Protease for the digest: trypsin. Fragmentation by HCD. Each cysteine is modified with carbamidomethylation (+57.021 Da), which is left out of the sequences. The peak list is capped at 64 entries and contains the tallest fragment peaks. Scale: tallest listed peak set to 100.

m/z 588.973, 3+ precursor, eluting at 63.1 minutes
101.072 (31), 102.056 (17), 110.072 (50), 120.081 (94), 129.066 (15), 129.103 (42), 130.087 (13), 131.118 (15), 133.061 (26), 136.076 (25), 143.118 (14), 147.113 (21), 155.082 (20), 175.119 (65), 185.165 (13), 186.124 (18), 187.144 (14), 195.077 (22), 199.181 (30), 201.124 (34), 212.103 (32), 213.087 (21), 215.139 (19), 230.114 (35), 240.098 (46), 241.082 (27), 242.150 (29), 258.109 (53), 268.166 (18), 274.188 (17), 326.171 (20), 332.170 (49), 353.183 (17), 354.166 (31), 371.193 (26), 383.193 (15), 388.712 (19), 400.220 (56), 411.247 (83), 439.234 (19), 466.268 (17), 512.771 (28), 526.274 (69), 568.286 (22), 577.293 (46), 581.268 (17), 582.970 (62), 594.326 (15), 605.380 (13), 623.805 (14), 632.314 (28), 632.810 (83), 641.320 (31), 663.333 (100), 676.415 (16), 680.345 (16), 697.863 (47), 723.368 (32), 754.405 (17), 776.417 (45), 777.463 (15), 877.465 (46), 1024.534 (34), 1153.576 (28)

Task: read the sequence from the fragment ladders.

The precursor at m/z 588.973, charge 3+, has a neutral mass of 1763.897 Da.

Stepping through the y ions from the C-terminus, beginning from water plus a proton (19.018):
y1 175.119: +156.101 = R
y2 274.188: +99.069 = V
y3 411.247: +137.059 = H
y4 526.274: +115.027 = D
y5 663.333: +137.059 = H
y6 776.417: +113.084 = L/I
y7 877.465: +101.048 = T
y8 1024.534: +147.069 = F
y9 1153.576: +129.042 = E
Beyond the last y ion, up to the whole peptide (MH+): 611.33 = residues left unassigned

b ladder from the N-terminus, baseline proton = 1.007:
b2 258.109: +257.102 = tentatively A + W, or C(+57.02) + P, or E + Q, order unknown
b3 371.193: +113.084 = L/I

b 371.193 plus y 1153.576 differs from the neutral mass plus two protons by 241.14 = tentatively L/I + Q, order unknown

So far the sequence reads [gap 257.102]L[gap 241.14]EFTLHDHVR, with masses in place of the unread parts. Leu and Ile weigh the same, so both are written L.

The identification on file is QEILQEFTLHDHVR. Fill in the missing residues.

The gap of 257.102 is QE, calculated 257.101.
The gap of 241.14 is LQ, calculated 241.143.
The peptide's calculated mass is 1763.895 Da.

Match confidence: very high, 99%
Peaks accounted for:
175.12	y1 +R
274.19	y2 +V
411.25	y3 +H
526.27	y4 +D
663.33	y5 +H
332.17	y5++
776.42	y6 +L
388.71	y6++
877.47	y7 +T
439.23	y7++
1024.53	y8 +F
512.77	y8++
1153.58	y9 +E
577.29	y9++
641.32	y10++ +Q
697.86	y11++ +L
754.41	y12++ +I
258.11	b2 +QE
371.19	b3 +I
568.29	y9-H2O++
632.31	y10-H2O++
632.81	y10-NH3++
240.10	b2-H2O
241.08	b2-NH3
353.18	b3-H2O
354.17	b3-NH3
466.27	b4-H2O
594.33	b5-H2O
723.37	b6-H2O
101.07	a1
230.11	a2
582.97	precursor-H2O+++
187.14	int(TL-CO)
215.14	int(TL)
242.15	int(LQ)
102.06	imm E
110.07	imm H
120.08	imm F